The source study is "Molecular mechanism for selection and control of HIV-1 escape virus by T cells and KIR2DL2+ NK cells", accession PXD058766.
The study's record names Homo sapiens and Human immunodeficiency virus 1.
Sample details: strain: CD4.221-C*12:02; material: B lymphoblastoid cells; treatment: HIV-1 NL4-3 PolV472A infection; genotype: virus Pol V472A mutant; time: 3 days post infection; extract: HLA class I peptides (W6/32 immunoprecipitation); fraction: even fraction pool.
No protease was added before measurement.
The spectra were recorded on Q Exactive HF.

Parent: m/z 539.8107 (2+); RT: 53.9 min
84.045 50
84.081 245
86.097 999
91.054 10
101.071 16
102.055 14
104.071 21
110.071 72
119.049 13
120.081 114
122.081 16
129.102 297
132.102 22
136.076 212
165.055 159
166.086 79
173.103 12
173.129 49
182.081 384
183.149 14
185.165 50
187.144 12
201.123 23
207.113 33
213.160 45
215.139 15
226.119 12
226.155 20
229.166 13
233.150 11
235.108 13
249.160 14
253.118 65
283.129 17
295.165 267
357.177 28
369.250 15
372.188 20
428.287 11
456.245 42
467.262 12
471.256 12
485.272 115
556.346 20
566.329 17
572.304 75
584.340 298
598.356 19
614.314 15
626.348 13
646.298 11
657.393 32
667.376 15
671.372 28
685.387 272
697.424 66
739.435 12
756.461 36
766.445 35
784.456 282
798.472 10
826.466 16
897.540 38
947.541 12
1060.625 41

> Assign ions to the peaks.
182.081 y1; 295.165 y2; 201.123 b2; 572.304 b6; 685.387 b7; 784.456 b8; 897.540 b9; 667.376 b7-H2O; 766.445 b8-H2O; 173.129 a2; 657.393 a7; 756.461 a8; 185.165 internal IV-CO; 213.160 internal IV; 357.177 internal GGEI; 372.188 internal KGGE; 84.045 Imm-E-H2O; 84.081 Imm-K-NH3; 86.097 Imm-L/I; 102.055 Imm-E; 136.076 Imm-Y

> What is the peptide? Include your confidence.
SIKGGEIVLY
Conf.: 99%

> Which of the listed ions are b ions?
b2, b6, b7, b8 and b9.

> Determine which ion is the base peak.
The peak at m/z 86.097 comes from Imm-L/I, that is, the immonium ion of leucine or isoleucine.